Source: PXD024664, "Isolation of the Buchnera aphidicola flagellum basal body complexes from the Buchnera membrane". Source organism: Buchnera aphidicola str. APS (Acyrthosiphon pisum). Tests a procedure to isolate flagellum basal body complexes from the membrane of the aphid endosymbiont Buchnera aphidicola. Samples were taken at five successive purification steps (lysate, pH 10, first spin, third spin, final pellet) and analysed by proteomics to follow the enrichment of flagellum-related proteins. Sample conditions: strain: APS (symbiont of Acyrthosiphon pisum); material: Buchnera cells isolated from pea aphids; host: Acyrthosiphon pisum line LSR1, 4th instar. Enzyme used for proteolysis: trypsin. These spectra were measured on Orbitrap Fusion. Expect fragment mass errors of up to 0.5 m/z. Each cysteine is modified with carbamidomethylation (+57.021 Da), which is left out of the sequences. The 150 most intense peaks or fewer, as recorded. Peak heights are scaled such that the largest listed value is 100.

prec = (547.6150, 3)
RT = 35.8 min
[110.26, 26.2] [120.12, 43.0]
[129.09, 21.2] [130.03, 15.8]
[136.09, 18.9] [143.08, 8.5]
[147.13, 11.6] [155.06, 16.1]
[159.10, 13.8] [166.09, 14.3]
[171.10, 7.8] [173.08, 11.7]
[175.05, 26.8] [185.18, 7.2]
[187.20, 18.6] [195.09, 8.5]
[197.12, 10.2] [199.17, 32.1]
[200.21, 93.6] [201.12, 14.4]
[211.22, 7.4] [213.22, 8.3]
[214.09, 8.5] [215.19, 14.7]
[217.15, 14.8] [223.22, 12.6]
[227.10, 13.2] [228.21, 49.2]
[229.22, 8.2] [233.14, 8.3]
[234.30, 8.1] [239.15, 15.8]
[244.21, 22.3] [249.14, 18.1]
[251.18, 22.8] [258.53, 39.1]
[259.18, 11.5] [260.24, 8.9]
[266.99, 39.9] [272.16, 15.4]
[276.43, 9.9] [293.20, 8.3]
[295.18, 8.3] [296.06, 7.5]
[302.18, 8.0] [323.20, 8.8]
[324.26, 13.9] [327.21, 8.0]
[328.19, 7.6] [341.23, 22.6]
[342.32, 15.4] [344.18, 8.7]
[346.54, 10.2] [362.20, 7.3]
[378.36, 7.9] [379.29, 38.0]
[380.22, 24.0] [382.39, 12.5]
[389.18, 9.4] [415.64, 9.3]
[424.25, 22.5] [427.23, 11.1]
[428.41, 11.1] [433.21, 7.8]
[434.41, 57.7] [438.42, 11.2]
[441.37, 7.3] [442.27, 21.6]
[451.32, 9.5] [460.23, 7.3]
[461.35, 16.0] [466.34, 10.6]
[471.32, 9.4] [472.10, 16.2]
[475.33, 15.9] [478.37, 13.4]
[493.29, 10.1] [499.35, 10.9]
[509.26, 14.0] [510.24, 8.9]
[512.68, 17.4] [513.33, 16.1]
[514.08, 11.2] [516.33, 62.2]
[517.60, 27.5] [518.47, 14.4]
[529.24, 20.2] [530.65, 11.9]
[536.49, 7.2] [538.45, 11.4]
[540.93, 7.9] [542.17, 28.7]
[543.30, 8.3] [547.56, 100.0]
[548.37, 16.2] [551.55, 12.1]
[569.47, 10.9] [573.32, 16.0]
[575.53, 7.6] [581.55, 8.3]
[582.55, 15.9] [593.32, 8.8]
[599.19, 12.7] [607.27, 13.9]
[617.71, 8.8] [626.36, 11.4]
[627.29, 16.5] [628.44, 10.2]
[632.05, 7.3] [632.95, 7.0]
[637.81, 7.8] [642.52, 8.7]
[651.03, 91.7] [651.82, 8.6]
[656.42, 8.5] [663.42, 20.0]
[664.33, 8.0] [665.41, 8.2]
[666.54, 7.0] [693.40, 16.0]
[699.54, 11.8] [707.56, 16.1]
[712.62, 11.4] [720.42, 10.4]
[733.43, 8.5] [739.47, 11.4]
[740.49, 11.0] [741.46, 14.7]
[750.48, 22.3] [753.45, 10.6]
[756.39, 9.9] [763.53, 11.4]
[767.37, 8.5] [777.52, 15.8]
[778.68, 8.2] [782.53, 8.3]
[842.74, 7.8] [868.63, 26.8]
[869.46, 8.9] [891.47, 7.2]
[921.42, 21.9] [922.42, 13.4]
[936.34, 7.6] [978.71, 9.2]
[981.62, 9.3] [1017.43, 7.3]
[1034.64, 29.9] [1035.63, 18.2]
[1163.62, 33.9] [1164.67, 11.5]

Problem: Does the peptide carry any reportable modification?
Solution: No modification to report.

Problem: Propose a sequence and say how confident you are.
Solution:
* NLLHELGNSFHGFR (0.99)

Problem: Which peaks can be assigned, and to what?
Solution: 200.21 (a(2)+), 651.03 (y(11)++), 516.33 (y(4)+), 434.41 (y(11)+++), 228.21 (b(2)+), 120.12 (immonium F), 379.29 (y(3)+), 1163.62 (y(10)+), 1034.64 (y(9)+), 341.23 (b(3)+), 750.48 (y(6)+), 921.42 (y(8)+), 663.42 (y(5)+), 1035.63 (y(9)+ 13C), 707.56 (y(12)++), 461.35 (y(8)++ or b(4)-NH3+), 582.55 (y(10)++), 777.52 (b(7)+), 324.26 (b(3)-NH3+), 478.37 (b(4)+), 922.42 (y(8)+ 13C), 1164.67 (y(10)+ 13C), 720.42 (b(6)+), 778.68 (b(7)+ 13C), 664.33 (y(5)+ 13C), 211.22 (b(2)-NH3+), 632.05 (b(11)++), 362.20 (y(3)-NH3+), 460.23 (b(4)-H2O+), 891.47 (b(8)+)

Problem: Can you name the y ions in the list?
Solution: y3, y4, y5, y6, y8, y9, y10, y11 and y12.

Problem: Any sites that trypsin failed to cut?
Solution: There are none.

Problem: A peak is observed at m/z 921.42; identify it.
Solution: It is y(8)+ at m/z 921.42: the last 8 residues (GNSFHGFR), charge 1+.

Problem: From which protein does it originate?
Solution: Chaperone protein DnaJ (dnaJ, O32465), residues 340 to 353.